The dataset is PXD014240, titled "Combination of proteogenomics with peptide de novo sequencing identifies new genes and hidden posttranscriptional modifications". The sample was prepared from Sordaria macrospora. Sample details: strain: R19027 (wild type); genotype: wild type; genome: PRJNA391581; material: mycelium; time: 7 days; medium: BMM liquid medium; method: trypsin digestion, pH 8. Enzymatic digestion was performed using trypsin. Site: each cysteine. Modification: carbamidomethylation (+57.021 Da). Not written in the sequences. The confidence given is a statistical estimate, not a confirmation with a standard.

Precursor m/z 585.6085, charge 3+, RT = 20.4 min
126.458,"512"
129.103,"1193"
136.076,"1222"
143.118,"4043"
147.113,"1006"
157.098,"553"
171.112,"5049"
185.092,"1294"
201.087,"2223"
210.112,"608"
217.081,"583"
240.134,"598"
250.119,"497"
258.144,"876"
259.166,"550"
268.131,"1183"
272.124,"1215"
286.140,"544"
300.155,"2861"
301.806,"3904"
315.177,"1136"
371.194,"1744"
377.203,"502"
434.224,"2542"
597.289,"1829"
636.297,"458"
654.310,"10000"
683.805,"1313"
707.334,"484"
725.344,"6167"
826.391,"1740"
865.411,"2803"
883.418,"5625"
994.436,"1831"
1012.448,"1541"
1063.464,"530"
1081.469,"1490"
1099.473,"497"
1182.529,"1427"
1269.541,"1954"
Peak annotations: {"654.31": "y6+", "725.34": "y7+", "883.42": "y9+", "171.11": "b2+", "143.12": "a2+", "300.16": "b3+", "865.41": "y9-H2O+", "434.22": "y4+", "201.09": "internal AE", "1269.54": "y13-H2O+", "994.44": "y10-H2O+", "597.29": "y5+", "371.19": "b4+", "826.39": "y8+", "1012.45": "y10+", "1081.47": "y11-H2O+", "1182.53": "y12-H2O+", "683.81": "y14-H2O++", "185.09": "internal PS", "136.08": "immonium Y", "272.12": "internal AEA", "129.10": "y1-H2O+", "268.13": "internal PST-H2O", "147.11": "y1+", "258.14": "y2-H2O+", "217.08": "internal SE", "157.10": "internal PS-CO", "286.14": "internal PST", "377.20": "y3+", "1099.47": "y11+", "707.33": "y7-H2O+", "636.30": "y6-H2O+"}
What it could be: {"VAEAPSTSEGTAGYGTEK": 0.99}
Molecular formula: C73H115N19O31
Explained intensity: 89%
Bonds covered: 13 of 17
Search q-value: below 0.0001
Neutral mass: 1753.804 Da
Order taken from the database: V1-A2, P5-T7, T16-E17